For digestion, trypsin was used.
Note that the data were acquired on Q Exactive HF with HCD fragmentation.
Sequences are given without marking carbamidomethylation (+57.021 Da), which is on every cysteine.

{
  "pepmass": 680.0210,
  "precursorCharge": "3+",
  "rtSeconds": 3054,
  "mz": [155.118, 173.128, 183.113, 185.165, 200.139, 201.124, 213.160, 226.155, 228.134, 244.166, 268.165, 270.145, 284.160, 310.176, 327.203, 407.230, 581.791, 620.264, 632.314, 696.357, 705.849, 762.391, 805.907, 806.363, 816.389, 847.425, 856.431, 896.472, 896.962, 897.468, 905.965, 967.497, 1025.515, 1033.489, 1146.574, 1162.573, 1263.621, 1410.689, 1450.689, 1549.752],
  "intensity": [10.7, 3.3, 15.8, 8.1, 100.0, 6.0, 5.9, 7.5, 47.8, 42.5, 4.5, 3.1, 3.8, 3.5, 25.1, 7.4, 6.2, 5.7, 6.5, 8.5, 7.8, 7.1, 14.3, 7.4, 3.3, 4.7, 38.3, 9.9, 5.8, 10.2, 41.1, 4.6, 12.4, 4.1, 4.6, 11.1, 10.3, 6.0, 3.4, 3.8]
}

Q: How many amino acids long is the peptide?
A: It has 18 residues.

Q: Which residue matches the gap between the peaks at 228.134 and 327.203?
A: Here the gap is 99.069, a match for valine (V) with its residue mass of 99.068.

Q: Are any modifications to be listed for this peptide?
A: No, none.

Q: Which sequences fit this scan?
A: NLVTSLFTHESISTTYPK (confidence 99%)

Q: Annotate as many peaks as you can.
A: 173.13 is int(VT-CO); 183.11 is int(VT-H2O); 185.17 is int(LV-CO); 200.14 is a2; 201.12 is int(VT); 213.16 is int(LV); 226.16 is y2-H2O; 228.13 is b2; 244.17 is y2; 310.18 is b3-NH3; 327.20 is b3; 407.23 is y3; 581.79 is y10++; 632.31 is y11++; 696.36 is y6; 705.85 is y12++; 762.39 is y13++; 805.91 is y14++; 847.43 is y15-H2O++; 856.43 is y15++; 896.47 is y8; 896.96 is y16-H2O++; 897.47 is y16-H2O++ isotope; 905.97 is y16++; 1025.52 is y9; 1162.57 is y10; 1263.62 is y11; 1410.69 is y12

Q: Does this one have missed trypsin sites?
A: Zero.

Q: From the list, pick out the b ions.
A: b2 and b3.

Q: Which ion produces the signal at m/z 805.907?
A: The ion y14++ gives the peak at m/z 805.907; it corresponds to the last 14 residues (SLFTHESISTTYPK), charge 2+.